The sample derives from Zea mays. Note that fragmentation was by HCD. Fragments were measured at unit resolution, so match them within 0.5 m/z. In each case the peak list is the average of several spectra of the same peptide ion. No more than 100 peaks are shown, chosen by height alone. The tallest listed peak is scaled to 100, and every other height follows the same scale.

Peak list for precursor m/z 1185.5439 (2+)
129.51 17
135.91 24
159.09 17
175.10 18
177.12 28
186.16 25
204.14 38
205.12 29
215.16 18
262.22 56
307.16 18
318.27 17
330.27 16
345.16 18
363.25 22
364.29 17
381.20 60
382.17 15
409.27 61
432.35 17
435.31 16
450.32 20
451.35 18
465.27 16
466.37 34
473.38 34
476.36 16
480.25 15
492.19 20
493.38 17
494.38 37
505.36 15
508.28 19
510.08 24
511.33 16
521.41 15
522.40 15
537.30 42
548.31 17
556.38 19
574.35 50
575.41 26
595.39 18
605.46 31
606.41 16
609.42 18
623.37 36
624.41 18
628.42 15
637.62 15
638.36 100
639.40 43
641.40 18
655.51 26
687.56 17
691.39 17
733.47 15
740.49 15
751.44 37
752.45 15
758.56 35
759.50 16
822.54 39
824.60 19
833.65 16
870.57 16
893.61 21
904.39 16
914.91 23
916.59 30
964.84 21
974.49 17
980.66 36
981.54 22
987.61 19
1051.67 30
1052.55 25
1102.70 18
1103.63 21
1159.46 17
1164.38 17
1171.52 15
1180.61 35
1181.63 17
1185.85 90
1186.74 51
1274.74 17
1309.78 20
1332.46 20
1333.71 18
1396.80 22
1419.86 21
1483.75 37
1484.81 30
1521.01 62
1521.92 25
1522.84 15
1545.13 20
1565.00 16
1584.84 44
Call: GFGFITYTSSEEASAAITAM(+15.99)DGK, 99%
Modified residues: oxidation on M20; Matched intensity: 42%; Bond coverage: 18 of 22
Identified fragments:
177.12	a2
186.16	y2-H2O
204.14	y2
262.22	b3
409.27	b4
466.37	y4
494.38	a5
522.40	b5
537.30	y5
595.39	a6
605.46	b6-H2O
606.41	b6-H2O+i
623.37	b6
624.41	b6+i
638.36	y6
639.40	y6+i
655.51	y13²⁺
733.47	y7-H2O or y15-H2O²⁺
751.44	y7
752.45	y7+i
822.54	y8
893.61	y9
974.49	b9
980.66	y10
1051.67	y11
1052.55	y11+i
1180.61	y12
1181.63	y12+i
1309.78	y13
1396.80	y14
1483.75	y15
1484.81	y15+i
1584.84	y16